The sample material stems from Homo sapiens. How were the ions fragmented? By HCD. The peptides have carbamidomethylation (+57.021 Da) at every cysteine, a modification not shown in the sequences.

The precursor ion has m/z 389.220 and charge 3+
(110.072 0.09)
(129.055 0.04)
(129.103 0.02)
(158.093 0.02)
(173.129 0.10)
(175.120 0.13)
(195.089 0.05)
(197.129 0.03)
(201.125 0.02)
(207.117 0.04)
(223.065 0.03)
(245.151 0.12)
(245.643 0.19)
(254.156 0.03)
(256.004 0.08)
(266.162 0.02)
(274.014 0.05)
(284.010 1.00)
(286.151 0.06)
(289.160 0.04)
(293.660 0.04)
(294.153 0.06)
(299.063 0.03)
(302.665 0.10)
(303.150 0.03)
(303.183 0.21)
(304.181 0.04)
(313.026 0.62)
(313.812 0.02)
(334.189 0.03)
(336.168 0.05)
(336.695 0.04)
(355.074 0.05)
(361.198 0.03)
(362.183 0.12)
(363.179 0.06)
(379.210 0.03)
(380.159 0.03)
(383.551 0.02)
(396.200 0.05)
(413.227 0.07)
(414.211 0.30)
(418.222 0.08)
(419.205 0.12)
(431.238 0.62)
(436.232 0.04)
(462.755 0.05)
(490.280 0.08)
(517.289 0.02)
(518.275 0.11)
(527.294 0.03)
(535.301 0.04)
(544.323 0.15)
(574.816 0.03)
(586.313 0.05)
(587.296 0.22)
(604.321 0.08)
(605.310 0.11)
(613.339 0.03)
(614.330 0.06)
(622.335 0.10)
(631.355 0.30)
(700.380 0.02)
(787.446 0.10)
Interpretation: QIHGVSLQQR
Certainty: 99%
Also possible: nothing close
Mods: none; Molecular formula: C49H84N18O15; Calculated mass: 1164.6364 Da; Bonds covered: 8 of 9; Protein match: Protein mono-ADP-ribosyltransferase PARP11 (PARP11, Q9NR21); Position in protein: 259-268; Protein's organism: Homo sapiens; Order taken from the database: Q1-I2
Labelled peaks:
(110.072 0.09) "immonium H"
(129.055 0.04) "n/a"
(129.103 0.02) "n/a"
(158.093 0.02) "y1-NH3"
(173.129 0.10) "int. SL-CO"
(175.120 0.13) "y1"
(195.089 0.05) "int. HG"
(197.129 0.03) "n/a"
(201.125 0.02) "int. SL"
(207.117 0.04) "n/a"
(223.065 0.03) "n/a"
(245.151 0.12) "n/a"
(245.643 0.19) "n/a"
(254.156 0.03) "n/a"
(256.004 0.08) "n/a"
(266.162 0.02) "n/a"
(274.014 0.05) "n/a"
(284.010 1.00) "n/a"
(286.151 0.06) "y2-NH3"
(289.160 0.04) "n/a"
(293.660 0.04) "n/a"
(294.153 0.06) "n/a"
(299.063 0.03) "n/a"
(302.665 0.10) "b6-H2O^2+"
(303.150 0.03) "n/a"
(303.183 0.21) "y2"
(304.181 0.04) "n/a"
(313.026 0.62) "n/a"
(313.812 0.02) "n/a"
(334.189 0.03) "n/a"
(336.168 0.05) "n/a"
(336.695 0.04) "n/a"
(355.074 0.05) "n/a"
(361.198 0.03) "b3-H2O"
(362.183 0.12) "b3-NH3"
(363.179 0.06) "n/a"
(379.210 0.03) "b3"
(380.159 0.03) "n/a"
(383.551 0.02) "n/a"
(396.200 0.05) "n/a"
(413.227 0.07) "y3-H2O"
(414.211 0.30) "y3-NH3"
(418.222 0.08) "b4-H2O"
(419.205 0.12) "b4-NH3"
(431.238 0.62) "y3"
(436.232 0.04) "b4"
(462.755 0.05) "y8^2+"
(490.280 0.08) "n/a"
(517.289 0.02) "b5-H2O"
(518.275 0.11) "b5-NH3"
(527.294 0.03) "y4-NH3"
(535.301 0.04) "b5"
(544.323 0.15) "y4"
(574.816 0.03) "n/a"
(586.313 0.05) "n/a"
(587.296 0.22) "n/a"
(604.321 0.08) "b6-H2O"
(605.310 0.11) "b6-NH3"
(613.339 0.03) "y5-H2O"
(614.330 0.06) "y5-NH3"
(622.335 0.10) "b6"
(631.355 0.30) "y5"
(700.380 0.02) "n/a"
(787.446 0.10) "y7"